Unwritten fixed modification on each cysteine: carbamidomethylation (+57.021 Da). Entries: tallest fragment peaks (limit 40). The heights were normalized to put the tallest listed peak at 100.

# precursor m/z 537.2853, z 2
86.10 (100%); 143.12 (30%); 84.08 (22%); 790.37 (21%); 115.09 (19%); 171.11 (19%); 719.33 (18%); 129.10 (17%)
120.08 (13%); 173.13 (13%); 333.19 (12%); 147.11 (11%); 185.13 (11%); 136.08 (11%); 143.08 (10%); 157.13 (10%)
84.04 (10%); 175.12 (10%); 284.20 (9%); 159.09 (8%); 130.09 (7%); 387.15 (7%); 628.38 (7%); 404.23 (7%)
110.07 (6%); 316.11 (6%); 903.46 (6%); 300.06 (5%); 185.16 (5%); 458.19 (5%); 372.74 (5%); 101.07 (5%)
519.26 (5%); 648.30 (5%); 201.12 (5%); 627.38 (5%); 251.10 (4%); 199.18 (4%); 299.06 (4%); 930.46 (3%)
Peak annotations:
147.11 → y1 +K
333.19 → y2 +W
404.23 → y3 +A
519.26 → y4 +D
648.30 → y5 +E
719.33 → y6 +A
790.37 → y7 +A
903.46 → y8 +L
171.11 → b2 +GL
284.20 → b3 +L
129.10 → y1-H2O
130.09 → y1-NH3
143.12 → a2
115.09 → int. AA-CO
143.08 → int. AA
157.13 → int. LA-CO
185.13 → int. LA
316.11 → int. AED
387.15 → int. AAED
84.04 → immonium E-H2O
84.08 → immonium K-NH3
86.10 → immonium L/I
159.09 → immonium W
Rank 1: GLLAAEDAWK
ID confidence: 99%
Modifications: none | Elemental formula: C49H76N12O15 | Precursor error: +0.7 ppm | Explained intensity: 77% | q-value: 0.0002 | Source protein: ubiquitinyl hydrolase 1 (DPMN_125927, A0A9D4GZ72) | Protein's organism: Dreissena polymorpha

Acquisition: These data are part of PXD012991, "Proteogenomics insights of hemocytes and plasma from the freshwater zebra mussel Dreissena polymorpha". Sample: Dreissena polymorpha. Proteins run briefly into SDS-PAGE, excised as a single band, trypsin digested; peptides analysed by LC-MS/MS on a Q Exactive HF. The digest was prepared with trypsin.